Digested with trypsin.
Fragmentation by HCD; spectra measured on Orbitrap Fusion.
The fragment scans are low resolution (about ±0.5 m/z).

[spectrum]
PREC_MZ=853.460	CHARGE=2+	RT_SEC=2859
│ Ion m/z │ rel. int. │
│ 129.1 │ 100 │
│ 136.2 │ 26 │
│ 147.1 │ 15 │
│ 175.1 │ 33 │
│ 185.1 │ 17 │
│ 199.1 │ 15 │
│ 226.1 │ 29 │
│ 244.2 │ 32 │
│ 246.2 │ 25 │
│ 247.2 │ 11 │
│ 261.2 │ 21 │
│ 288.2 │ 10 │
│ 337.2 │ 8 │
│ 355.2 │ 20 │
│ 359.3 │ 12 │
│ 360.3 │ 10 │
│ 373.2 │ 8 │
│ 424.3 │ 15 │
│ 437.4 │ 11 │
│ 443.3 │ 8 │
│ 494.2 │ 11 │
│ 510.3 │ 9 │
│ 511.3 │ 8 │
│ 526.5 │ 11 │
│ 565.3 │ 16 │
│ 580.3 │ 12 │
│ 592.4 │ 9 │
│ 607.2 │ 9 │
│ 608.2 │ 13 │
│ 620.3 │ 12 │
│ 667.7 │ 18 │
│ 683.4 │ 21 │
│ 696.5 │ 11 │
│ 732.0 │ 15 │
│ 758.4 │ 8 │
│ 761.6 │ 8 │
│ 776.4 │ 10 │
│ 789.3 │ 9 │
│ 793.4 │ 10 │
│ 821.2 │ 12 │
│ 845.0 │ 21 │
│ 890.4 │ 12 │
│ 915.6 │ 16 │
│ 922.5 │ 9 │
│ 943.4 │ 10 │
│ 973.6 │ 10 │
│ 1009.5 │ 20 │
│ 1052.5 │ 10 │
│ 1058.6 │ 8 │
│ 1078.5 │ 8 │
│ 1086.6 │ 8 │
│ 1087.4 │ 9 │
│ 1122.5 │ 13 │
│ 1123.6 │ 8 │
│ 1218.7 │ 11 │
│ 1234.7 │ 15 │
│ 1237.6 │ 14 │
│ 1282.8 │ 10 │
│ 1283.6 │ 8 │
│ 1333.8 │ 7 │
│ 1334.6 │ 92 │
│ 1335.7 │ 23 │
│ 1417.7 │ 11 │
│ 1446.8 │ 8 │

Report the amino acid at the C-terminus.
It is lysine (K).

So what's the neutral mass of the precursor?
1704.905 Da, i.e. (m/z − 1.00728) × 2.

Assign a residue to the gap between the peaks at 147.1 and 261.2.
The match is asparagine (N): gap 114.1, residue mass 114.0.

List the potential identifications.
ALSTDSIERLPVYNK
Match confidence: 99%

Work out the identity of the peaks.
y1-18 at 129.1, immonium Y at 136.2, y1 at 147.1, b2 at 185.1, a3 at 244.2, y2 at 261.2, b4-18 at 355.2, b4 at 373.2, y3 at 424.3, y5 at 620.3, y13(2+) at 761.6, b9 at 973.6, b10 at 1086.6, y10 at 1218.7, b12 at 1282.8, b12 13C at 1283.6, y11 at 1333.8, y12-17 or a13 at 1417.7

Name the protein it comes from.
[Pyruvate dehydrogenase (acetyl-transferring)] kinase isozyme 1, mitochondrial (PDK1, Q15118), residues 391 to 405.